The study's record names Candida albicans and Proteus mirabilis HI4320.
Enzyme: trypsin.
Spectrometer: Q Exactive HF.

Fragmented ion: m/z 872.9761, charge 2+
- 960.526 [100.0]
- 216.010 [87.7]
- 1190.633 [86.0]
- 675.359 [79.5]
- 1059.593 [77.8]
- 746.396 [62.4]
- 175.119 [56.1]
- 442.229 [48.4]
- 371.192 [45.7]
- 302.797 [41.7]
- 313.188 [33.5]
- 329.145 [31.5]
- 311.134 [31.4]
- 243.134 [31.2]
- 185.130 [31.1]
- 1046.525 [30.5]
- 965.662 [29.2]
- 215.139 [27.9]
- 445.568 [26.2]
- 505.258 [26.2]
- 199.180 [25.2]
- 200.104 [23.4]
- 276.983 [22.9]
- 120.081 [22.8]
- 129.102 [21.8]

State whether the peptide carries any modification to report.
No, none to report.

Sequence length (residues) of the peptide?
17 residues in total.

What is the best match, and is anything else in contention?
IEQALMVTIAGIAAGMR
P(correct): 99%

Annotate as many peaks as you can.
y10 (960.526) | y12 (1190.633) | y7 (675.359) | y11 (1059.593) | y8 (746.396) | y1 (175.119) | b4 (442.229) | b3 (371.192) | internal-QAL (313.188) | internal-EQA (329.145) | internal-EQA-H2O (311.134) | b2 (243.134) | internal-AL (185.130) | a2 (215.139) | y5 (505.258) | internal-QA (200.104)

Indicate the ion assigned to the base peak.
The peak at m/z 960.526 is the ion y10, which here means the last 10 residues (TIAGIAAGMR), charge 1+.

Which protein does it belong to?
Phosphoenolpyruvate carboxylase (ppc, B4F183, Proteus mirabilis), residues 859 to 875.

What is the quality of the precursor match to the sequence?
The computed m/z is 872.9760; the error is therefore +0.1 ppm.

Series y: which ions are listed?
y1, y5, y7, y8, y10, y11 and y12.